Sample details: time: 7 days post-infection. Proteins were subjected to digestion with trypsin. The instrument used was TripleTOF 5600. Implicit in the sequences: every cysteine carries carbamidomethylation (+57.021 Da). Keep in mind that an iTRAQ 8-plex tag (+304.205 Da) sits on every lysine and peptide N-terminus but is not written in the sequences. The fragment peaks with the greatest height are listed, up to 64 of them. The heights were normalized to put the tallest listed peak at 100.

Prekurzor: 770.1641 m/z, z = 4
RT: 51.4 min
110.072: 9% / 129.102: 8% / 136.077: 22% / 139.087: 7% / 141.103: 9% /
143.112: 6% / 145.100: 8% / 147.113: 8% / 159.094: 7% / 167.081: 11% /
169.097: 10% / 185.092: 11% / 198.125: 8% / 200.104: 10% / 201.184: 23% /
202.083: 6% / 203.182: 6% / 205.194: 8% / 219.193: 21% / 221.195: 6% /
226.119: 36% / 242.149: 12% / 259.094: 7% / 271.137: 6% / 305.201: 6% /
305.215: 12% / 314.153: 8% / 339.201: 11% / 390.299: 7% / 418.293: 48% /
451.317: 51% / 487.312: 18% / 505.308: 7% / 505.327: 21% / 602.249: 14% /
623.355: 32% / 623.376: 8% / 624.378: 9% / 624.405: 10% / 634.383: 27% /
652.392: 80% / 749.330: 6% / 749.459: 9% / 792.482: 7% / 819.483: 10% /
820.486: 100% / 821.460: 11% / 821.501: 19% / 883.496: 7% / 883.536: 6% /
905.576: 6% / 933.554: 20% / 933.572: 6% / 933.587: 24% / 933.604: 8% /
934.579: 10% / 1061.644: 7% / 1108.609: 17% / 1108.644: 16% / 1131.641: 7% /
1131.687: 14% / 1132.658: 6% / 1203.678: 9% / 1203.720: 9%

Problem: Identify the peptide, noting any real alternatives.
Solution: ISFPAIQAAPSFSNSFPQIFGDK (confidence 99%)

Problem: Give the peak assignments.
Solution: y1+ 451.317; y3+ 623.376; y5+ 883.536; y7+ 1108.644; b1+ 418.293; b2+ 505.327; b3+ 652.392; b4+ 749.459; b5+ 820.486; b6+ 933.572; b7+ 1061.644; b8+ 1132.658; b9+ 1203.720; b2-H2O+ 487.312; b3-H2O+ 634.383; a1+ 390.299; a3+ 624.405; a6+ 905.576; internal-PA-CO 141.103; internal-PS-H2O 167.081; internal-PA 169.097; internal-PS 185.092; internal-PQ-CO 198.125; internal-QA 200.104; internal-SN 202.083; internal-PQ 226.119; internal-IQ 242.149; internal-PQI 339.201; cleaved tag 305.215